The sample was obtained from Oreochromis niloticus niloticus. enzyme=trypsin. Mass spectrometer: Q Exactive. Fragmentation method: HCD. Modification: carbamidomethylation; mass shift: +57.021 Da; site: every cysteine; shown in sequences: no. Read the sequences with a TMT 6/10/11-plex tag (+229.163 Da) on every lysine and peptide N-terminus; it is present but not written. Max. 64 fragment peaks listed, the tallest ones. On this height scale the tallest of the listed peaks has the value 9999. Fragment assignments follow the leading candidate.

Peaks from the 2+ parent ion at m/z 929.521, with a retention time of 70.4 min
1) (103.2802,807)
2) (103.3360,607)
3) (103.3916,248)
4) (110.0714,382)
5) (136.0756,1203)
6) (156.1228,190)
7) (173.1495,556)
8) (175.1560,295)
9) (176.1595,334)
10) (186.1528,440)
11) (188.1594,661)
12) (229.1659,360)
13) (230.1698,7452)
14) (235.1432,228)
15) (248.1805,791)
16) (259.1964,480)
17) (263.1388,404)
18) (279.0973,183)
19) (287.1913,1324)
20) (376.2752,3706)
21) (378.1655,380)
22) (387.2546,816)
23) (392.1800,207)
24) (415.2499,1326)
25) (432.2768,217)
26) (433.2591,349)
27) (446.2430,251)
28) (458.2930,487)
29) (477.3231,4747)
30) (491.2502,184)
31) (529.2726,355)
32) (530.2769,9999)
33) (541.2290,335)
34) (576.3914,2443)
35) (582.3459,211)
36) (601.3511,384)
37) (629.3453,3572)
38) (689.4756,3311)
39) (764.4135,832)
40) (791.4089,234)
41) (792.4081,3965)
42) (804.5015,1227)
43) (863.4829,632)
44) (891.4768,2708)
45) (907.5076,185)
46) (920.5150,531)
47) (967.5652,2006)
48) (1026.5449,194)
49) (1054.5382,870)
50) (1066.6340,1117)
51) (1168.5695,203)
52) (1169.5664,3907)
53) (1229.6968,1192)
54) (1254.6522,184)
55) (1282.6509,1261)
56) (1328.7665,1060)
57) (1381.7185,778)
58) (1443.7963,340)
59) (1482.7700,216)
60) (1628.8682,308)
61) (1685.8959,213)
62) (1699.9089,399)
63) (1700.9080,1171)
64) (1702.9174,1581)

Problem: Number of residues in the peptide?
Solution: A total of 12 residues.

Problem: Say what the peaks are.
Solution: 530.2769 b3; 230.1698 tag ion; 477.3231 y2; 792.4081 b5; 1169.5664 b8; 376.2752 y1; 629.3453 b4; 689.4756 y4; 891.4768 b6; 576.3914 y3; 967.5652 y6; 415.2499 b2; 287.1913 b1; 1282.6509 b9; 804.5015 y5; 136.0756 Y immonium; 1229.6968 y8; 1066.6340 y7; 1328.7665 y9; 1054.5382 b7; 764.4135 a5; 387.2546 a2; 1381.7185 b10; 863.4829 a6; 920.5150 precursor-H2O²⁺; 259.1964 a1; 263.1388 internal VY; 601.3511 a4; 378.1655 internal DVY; 1443.7963 y10; 541.2290 internal YVYD; 235.1432 internal VY-CO; 1482.7700 b11; 392.1800 internal YDI; 1026.5449 a7; 491.2502 internal VYDI; 1254.6522 a9; 279.0973 internal YD

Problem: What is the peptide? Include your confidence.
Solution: GQDVYVYDIVTK (99%)

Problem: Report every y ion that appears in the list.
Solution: y1, y2, y3, y4, y5, y6, y7, y8, y9 and y10.